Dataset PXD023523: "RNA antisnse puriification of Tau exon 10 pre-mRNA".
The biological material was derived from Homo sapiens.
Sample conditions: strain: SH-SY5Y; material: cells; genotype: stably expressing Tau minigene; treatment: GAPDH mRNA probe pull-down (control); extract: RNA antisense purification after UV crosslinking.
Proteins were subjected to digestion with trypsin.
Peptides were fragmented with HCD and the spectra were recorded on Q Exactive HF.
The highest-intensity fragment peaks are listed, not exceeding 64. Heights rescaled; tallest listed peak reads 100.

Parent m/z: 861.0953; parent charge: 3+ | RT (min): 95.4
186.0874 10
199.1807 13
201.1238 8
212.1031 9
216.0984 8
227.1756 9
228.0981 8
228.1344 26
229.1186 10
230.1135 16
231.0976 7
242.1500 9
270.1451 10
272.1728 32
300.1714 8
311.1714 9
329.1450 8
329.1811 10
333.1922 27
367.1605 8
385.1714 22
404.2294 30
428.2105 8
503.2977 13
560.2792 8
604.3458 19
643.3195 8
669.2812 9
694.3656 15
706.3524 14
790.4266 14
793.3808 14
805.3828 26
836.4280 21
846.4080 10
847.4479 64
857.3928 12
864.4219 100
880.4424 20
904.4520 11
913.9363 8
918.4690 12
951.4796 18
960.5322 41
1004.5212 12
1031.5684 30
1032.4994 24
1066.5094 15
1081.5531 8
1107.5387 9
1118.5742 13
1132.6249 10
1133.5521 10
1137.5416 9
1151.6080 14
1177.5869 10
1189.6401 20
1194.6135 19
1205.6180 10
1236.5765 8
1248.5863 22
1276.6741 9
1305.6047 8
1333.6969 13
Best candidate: LTGRYDSAPATDGSGTALGWTVAWK (prob. 0.99)
Molecular formula: C115H173N31O37 | Calculated mass: 2580.2609 Da | Matched intensity: 54% | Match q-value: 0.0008 | Measured neutral mass: 2580.264 Da | Termini: one end was not made by the enzyme | Order not fixed by the main ion series: L1-D6, P9-T11, W24-K25
Peak labels: 201.1238 int TV, 212.1031 int GTA-H2O, 230.1135 int GTA, 242.1500 int ALG, 270.1451 int PAT, 333.1922 y(2)+, 385.1714 int PATD, 404.2294 y(3)+, 503.2977 y(4)+, 604.3458 y(5)+, 706.3524 b(6)+, 790.4266 y(6)+, 793.3808 b(7)+, 836.4280 a(8)+, 846.4080 b(8)-H2O+, 847.4479 y(7)+, 864.4219 b(8)+, 960.5322 y(8)+, 1031.5684 y(9)+, 1132.6249 y(10)+, 1133.5521 b(11)+, 1189.6401 y(11)+, 1248.5863 b(12)+, 1276.6741 y(12)+, 1305.6047 b(13)+, 1333.6969 y(13)+